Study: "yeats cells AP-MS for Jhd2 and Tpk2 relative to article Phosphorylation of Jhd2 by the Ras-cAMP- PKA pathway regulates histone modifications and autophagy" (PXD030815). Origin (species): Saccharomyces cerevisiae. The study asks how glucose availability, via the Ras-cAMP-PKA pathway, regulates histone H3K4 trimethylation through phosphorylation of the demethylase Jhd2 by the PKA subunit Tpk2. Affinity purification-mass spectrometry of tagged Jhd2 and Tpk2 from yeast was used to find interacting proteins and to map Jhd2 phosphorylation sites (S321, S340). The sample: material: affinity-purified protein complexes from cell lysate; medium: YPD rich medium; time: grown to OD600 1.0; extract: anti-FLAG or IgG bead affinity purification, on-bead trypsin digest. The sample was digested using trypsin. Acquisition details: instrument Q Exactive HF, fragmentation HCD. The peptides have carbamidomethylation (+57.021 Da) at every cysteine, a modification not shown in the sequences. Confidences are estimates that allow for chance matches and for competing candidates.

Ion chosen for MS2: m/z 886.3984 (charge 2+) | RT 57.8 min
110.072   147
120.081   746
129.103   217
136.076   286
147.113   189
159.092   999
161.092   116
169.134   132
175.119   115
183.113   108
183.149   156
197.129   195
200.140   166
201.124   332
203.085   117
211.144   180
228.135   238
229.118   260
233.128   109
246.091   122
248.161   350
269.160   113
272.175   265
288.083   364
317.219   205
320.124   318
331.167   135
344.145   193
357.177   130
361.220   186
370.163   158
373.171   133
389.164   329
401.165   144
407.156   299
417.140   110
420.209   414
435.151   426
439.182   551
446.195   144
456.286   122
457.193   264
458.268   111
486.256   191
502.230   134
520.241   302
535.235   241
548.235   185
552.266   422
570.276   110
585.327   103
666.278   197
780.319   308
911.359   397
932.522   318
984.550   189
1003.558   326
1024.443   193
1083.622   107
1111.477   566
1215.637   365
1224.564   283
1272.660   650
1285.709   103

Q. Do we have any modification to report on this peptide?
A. None to report.

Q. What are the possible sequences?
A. IDDGFLSLMNMDGDTK [0.99]

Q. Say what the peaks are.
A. imm(F) (120.08); y1-H2O+ (129.10); y1+ (147.11); a2+ (201.12); b2+ (229.12); y2+ (248.16); internal DDG (288.08); internal DGF (320.12); b3+ (344.15); a4+ (373.17); b4+ (401.17); y4+ (420.21); internal DDGF (435.15); a5+ (520.24); y5+ (535.24); b5+ (548.24); y6+ (666.28); y7+ (780.32); y8+ (911.36); y9+ (1024.44); y10+ (1111.48); y11+ (1224.56)